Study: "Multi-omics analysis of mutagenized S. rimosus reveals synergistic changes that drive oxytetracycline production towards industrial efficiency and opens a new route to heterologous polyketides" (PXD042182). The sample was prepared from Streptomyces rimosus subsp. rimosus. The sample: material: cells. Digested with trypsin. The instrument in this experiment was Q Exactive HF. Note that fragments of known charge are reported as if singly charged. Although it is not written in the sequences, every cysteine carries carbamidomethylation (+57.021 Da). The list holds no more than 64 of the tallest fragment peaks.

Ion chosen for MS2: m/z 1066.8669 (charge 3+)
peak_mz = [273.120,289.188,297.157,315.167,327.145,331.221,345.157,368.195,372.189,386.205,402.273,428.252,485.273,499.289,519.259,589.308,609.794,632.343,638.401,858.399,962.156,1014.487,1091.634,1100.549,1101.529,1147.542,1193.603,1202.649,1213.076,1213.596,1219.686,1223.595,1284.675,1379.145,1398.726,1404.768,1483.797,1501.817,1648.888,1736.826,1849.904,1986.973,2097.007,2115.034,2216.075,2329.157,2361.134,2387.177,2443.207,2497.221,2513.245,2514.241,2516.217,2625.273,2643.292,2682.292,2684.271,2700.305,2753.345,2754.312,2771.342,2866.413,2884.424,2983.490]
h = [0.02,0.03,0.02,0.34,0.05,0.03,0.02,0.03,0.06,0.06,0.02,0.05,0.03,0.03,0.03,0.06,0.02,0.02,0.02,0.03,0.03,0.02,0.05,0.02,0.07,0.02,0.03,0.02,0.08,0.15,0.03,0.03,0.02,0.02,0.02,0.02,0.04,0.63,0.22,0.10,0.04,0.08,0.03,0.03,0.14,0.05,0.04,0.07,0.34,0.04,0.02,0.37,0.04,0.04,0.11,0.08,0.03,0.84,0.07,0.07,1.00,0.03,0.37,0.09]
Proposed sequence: TNVIAGEAGGITQHIGAYQVATEVNDEERR [99%]
PTMs: none; Precursor mass error: +2.7 ppm; Bonds covered: 18 of 29; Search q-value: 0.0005; Source protein: Translation initiation factor IF-2 (infB, A0ABY3YYQ4); Protein positions: 535-564; Residues the ladder does not order: T1-N2, G16-V20, T22-D26
Peak labels:
mz,ion
2771.34,y26
2700.31,y25
2884.42,y27
2514.24,y23
2443.21,y22
315.17,b3
1213.60,y22-NH3 2+
2216.08,y19
2643.29,y24
1736.83,y15
2983.49,y28
2682.29,y25-H2O
1986.97,y17
2754.31,y26-NH3
2753.35,y26-H2O
589.31,y4
428.25,b4
2329.16,y20
1849.90,y16
2625.27,y24-H2O
2497.22,y23-NH3
1193.60,y21 2+
2097.01,y18-H2O
2866.41,y27-H2O
2115.03,y18
499.29,b5
331.22,y2
1147.54,y9
609.79,y10 2+
297.16,b3-H2O